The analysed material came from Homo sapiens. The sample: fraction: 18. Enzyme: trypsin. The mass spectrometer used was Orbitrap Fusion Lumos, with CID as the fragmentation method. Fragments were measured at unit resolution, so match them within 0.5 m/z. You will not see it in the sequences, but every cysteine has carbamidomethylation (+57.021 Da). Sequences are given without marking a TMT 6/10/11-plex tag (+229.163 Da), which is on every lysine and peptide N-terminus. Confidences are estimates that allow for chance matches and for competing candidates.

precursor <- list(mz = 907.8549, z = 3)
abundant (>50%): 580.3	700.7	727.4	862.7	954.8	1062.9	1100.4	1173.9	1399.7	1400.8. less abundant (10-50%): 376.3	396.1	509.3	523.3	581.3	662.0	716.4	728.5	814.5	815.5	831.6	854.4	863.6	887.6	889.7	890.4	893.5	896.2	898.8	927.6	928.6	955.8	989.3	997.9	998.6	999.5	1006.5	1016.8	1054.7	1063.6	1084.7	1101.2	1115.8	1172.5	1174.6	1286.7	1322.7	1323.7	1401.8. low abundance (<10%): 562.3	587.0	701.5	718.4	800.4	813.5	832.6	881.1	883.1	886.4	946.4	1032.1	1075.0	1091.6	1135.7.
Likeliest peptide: QIFNVNNLNLPQVALSFGFK
Conf.: 99%
Could also be: none in contention
PTMs: only the fixed ones; Formula: C122[13C]8H203N29[15N]2O32; Calculated mass: 2720.5420 Da; Share of listed intensity explained: 73%; Backbone bonds with an ion: 11 of 19; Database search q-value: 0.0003; From protein: ATP-dependent RNA helicase DDX18 (DDX18, Q9NVP1)
Peak identities:
m/z 376.3: y(1)
m/z 523.3: y(2)
m/z 562.3: y(3)-H2O
m/z 580.3: y(3)
m/z 581.3: y(3) isotope
m/z 662.0: y(10)++
m/z 700.7: b(10)++
m/z 718.4: y(11)++
m/z 727.4: y(4)
m/z 728.5: y(4) isotope
m/z 814.5: y(5)
m/z 815.5: y(5) isotope
m/z 831.6: b(5)
m/z 862.7: b(13)++
m/z 927.6: y(6)
m/z 928.6: y(6) isotope
m/z 954.8: b(15)++
m/z 989.3: b(16)-H2O++
m/z 998.6: y(7)
m/z 999.5: y(7) isotope
m/z 1062.9: b(17)-H2O++
m/z 1100.4: b(18)++
m/z 1172.5: b(8)
m/z 1173.9: b(19)++
m/z 1286.7: b(9)
m/z 1322.7: y(10)
m/z 1323.7: y(10) isotope
m/z 1399.7: b(10)
m/z 1400.8: b(10) isotope